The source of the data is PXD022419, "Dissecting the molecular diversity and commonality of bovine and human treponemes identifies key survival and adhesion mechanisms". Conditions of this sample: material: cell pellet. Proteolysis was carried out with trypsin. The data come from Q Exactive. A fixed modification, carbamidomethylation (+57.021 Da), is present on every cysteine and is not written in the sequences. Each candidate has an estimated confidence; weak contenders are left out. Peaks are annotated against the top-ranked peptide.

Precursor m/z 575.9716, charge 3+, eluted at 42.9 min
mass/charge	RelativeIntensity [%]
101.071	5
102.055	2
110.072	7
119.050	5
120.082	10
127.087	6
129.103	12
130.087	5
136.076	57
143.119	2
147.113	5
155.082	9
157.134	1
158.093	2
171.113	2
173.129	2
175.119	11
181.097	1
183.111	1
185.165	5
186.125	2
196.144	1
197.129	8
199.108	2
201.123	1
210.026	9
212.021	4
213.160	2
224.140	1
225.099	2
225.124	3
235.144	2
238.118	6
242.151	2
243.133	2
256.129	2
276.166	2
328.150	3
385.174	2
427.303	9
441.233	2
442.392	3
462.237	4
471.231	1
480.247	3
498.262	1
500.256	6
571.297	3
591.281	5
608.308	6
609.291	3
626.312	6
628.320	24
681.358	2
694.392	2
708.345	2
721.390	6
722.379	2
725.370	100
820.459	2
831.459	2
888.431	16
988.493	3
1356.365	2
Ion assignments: 725.370 [y7], 136.076 [Imm-Y], 628.320 [y6], 888.431 [y8], 175.119 [y1], 155.082 [internal GP], 110.072 [Imm-H], 500.256 [y4], 127.087 [internal GP-CO], 608.308 [b6-H2O], 238.118 [internal GPT-H2O], 721.390 [b7-H2O], 626.312 [b6], 185.165 [internal LV-CO], 101.071 [a1], 480.247 [b5-NH3], 609.291 [b6-NH3], 571.297 [y5], 225.124 [b2-NH3], 328.150 [internal PTE], 256.129 [internal GPT], 708.345 [y7-NH3], 199.108 [internal PT], 213.160 [internal LV], 820.459 [b8-H2O], 102.055 [Imm-E], 276.166 [y2], 441.233 [internal PTEL], 143.119 [internal LG-CO], 385.174 [internal GPTE], 722.379 [b7-NH3], 225.099 [internal SH], 242.151 [b2], 243.133 [internal EL], 158.093 [y1-NH3], 171.113 [internal LG], 181.097 [internal PT-H2O], 224.140 [b2-H2O]
ID: QLGPTELVYPGASHTR
Probability correct: 0.99
Chemical formula: C76H120N22O24; Error: +4.9 ppm; Intensity explained: 75%; Stretches of unproven order: Q1-L2, G3-E6, L7-V8, S13-H14